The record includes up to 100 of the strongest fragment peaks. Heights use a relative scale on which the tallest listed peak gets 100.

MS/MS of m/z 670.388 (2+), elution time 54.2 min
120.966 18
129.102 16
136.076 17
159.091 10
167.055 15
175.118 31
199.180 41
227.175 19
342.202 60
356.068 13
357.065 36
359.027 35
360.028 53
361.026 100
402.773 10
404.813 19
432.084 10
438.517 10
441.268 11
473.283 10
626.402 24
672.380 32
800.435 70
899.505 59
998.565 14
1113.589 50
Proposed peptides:
#1 ILDVVQQAANLR [99%]
PTMs: none
Chemical formula: C58H102N18O18
Monoisotopic mass: 1338.7619 Da
Matched intensity: 51%
From protein: 13 kDa ribonucleoprotein-associated protein (SNU13, P39990)
Termini: one end was not made by the enzyme
Residues the ladder does not order: Q7-A8, A9-L11
Marked peaks: 175.118: y1, 199.180: a2, 227.175: b2, 342.202: b3, 441.268: b4, 473.283: y4, 672.380: y6, 800.435: y7, 899.505: y8, 998.565: y9, 1113.589: y10

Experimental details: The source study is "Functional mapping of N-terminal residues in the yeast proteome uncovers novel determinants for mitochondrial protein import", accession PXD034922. The sample was prepared from Saccharomyces cerevisiae. IgG affinity purification of protein A-tagged NAT subunits with ribosomes; overnight trypsin digestion; nanoLC C18 50 cm column, 98 min gradient; Q Exactive Plus, positive mode, Top20 data-dependent HCD. Sample conditions: strain: BY4741; material: cells; genotype: NAT3-protein A tagged; treatment: bait Nat3p (NatB); extract: IgG affinity purification of translating ribosomes (sel-TRAP). Protein digestion was performed with trypsin. Fragment ions were generated by HCD.